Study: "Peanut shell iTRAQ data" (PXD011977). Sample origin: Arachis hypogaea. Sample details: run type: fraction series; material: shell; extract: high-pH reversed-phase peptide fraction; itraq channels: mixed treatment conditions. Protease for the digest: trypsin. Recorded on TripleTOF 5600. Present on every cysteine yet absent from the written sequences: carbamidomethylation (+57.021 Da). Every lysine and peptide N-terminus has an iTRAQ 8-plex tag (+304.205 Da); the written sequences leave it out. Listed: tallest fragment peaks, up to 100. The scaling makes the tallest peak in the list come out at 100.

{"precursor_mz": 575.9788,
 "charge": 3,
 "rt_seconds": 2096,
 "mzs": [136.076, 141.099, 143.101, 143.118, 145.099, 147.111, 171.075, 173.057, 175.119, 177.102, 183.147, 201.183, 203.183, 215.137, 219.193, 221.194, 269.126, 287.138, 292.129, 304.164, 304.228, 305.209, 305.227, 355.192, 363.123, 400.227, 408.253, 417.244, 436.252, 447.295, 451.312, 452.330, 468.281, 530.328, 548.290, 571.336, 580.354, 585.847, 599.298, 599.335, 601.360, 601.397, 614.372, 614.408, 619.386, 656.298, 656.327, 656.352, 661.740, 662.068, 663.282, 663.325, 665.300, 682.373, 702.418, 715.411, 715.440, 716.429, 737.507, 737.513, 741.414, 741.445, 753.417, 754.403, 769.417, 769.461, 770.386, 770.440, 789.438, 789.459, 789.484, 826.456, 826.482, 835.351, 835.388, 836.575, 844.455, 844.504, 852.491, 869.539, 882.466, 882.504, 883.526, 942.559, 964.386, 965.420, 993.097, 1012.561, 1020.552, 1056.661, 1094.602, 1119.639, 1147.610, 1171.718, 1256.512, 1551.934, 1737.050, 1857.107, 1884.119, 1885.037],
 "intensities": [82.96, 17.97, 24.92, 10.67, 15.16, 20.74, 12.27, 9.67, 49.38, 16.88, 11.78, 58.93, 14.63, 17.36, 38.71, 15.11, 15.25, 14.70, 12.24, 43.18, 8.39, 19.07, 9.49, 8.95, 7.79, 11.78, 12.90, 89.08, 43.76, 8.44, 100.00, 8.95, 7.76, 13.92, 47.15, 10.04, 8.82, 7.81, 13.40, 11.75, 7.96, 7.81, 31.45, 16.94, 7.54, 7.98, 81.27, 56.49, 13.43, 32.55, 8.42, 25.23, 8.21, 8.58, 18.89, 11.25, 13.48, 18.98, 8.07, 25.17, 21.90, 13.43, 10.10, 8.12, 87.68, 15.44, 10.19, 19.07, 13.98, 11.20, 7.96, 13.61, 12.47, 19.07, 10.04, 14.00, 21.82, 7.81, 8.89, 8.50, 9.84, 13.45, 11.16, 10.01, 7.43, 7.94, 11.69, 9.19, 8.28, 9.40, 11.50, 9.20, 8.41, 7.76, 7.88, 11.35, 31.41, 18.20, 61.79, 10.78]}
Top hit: MYGLIETYK (confidence 0.99)
Mods: only the fixed ones
Chemical formula: C66[13C]14H128N16[15N]2O21S
Error: -28.2 ppm
Cleavages seen: 7 of 8
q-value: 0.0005
Order not shown by the fragments: Y2-G3
Fragment matches:
451.312,y1
769.417,b4
136.076,Y immonium
656.327,b3
436.252,b1
614.372,y2
844.455,y4
305.209,tag ion
826.456,y4-18
715.440,y3
882.504,b5
408.253,a1
1094.602,b7-18